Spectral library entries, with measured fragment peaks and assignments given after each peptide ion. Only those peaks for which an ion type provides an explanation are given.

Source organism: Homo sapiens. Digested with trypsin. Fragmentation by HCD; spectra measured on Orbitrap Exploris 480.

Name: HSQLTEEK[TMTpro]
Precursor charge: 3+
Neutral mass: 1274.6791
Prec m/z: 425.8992
idx	M/Z	RA	annotation
1	110.071	983	H immonium
2	203.102	87	TE-CO internal
3	207.087	76	b(2)-H2O+
4	213.087	108	TE-H2O internal
5	216.098	90	SQ internal
6	225.098	440	b(2)+
7	226.163	87	y(1)++
8	231.097	89	TE internal
9	275.142	94	b(5)-H2O++
10	281.679	148	y(2)-H2O++
11	284.147	57	b(5)++
12	305.214	371	whole tag
13	335.146	265	b(3)-H2O+
14	336.130	45	b(3)-NH3+
15	353.156	707	b(3)+
16	438.244	119	a(4)+
17	448.229	59	b(4)-H2O+
18	451.319	999	y(1)+
19	466.240	323	b(4)+
20	549.277	259	b(5)-H2O+
21	562.350	238	y(2)-H2O+
22	580.361	385	y(2)+
23	678.319	45	b(6)-H2O+
24	691.396	154	y(3)-H2O+
25	696.330	60	b(6)+
26	709.404	149	y(3)+
Est. probability: 99%

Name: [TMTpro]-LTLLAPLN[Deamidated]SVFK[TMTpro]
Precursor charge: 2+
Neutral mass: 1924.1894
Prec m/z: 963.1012
idx	M/Z	RA	annotation
1	120.080	297	F immonium
2	169.097	44	AP internal
3	183.149	115	PL-CO internal
4	211.144	55	PL internal
5	215.139	50	TL internal
6	305.214	405	whole tag
7	390.303	217	a(1)+
8	418.298	615	b(1)+
9	451.319	637	y(1)+
10	501.333	57	b(2)-H2O+
11	519.345	552	b(2)+
12	598.387	392	y(2)+
13	604.434	156	a(3)+
14	614.420	133	b(3)-H2O+
15	632.429	769	b(3)+
16	697.455	167	y(3)+
17	717.518	109	a(4)+
18	745.513	999	b(4)+
19	784.487	665	y(4)+
20	788.554	51	a(5)+
21	816.549	863	b(5)+
22	881.498	39	y(5)-H2O+
23	899.514	467	y(5)+
24	1012.600	47	y(6)+
25	1013.602	60	y(6)+ M+1
26	1026.684	44	b(7)+
27	1091.639	54	y(7)-H2O+
28	1109.651	682	y(7)+
29	1110.654	722	y(7)+ M+1
30	1141.713	76	b(8)+
31	1142.718	102	b(8)+ M+1
32	1180.687	194	y(8)+
33	1181.691	273	y(8)+ M+1
34	1293.774	50	y(9)+
Est. probability: 99%

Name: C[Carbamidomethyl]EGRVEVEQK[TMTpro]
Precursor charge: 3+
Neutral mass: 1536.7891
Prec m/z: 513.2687
idx	M/Z	RA	annotation
1	201.123	70	VE-CO internal
2	226.163	54	y(1)++
3	229.118	62	VE internal
4	262.085	208	a(2)+
5	281.678	93	y(2)-NH3++
6	290.080	91	b(2)+
7	305.214	190	whole tag
8	357.155	68	b(6)-H2O++
9	366.160	209	b(6)++
10	442.240	127	EGRV internal
11	451.319	822	y(1)+
12	486.175	95	b(4)-NH3+
13	503.202	120	b(4)+
14	562.350	367	y(2)-NH3+
15	574.275	56	a(5)+
16	579.377	367	y(2)+
17	585.242	65	b(5)-NH3+
18	602.269	59	b(5)+
19	616.352	59	y(8)-NH3++
20	624.863	186	y(8)++
21	689.380	91	y(9)++
22	690.406	125	y(3)-H2O+
23	703.317	245	a(6)+
24	708.419	146	y(3)+
25	714.285	192	b(6)-NH3+
26	731.312	999	b(6)+
27	802.385	168	a(7)+
28	813.353	57	b(7)-NH3+
29	830.380	280	b(7)+
30	931.426	282	a(8)+
31	959.423	197	b(8)+
Est. probability: 99%